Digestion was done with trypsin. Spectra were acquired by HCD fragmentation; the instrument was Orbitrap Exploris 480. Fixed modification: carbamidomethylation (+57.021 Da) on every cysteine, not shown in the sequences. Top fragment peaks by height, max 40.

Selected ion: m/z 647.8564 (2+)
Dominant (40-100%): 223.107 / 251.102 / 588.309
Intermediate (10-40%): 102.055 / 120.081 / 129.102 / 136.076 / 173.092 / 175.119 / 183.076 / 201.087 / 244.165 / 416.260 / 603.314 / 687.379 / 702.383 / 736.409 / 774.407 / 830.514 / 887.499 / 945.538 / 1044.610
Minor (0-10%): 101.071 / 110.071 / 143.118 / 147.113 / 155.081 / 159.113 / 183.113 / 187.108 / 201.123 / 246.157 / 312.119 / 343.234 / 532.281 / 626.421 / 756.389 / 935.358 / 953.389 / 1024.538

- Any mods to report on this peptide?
  No modification to report.

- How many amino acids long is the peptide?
  Number of residues: 12.

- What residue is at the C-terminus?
  K = lysine.

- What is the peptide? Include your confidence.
  SYVDGFIVAVPK (confident)

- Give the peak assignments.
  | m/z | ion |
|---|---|
| 120.08 | imm F |
| 129.10 | y1-18 |
| 136.08 | imm Y |
| 147.11 | y1 |
| 223.11 | a2 |
| 244.17 | y2 |
| 251.10 | b2 |
| 343.23 | y3 |
| 626.42 | y6 |
| 830.51 | y8 |
| 945.54 | y9 |
| 1044.61 | y10 |

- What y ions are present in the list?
  y1, y2, y3, y6, y8, y9 and y10.

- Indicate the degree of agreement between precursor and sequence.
  The calculated value is m/z 647.8557, and the resulting error is +1.0 ppm.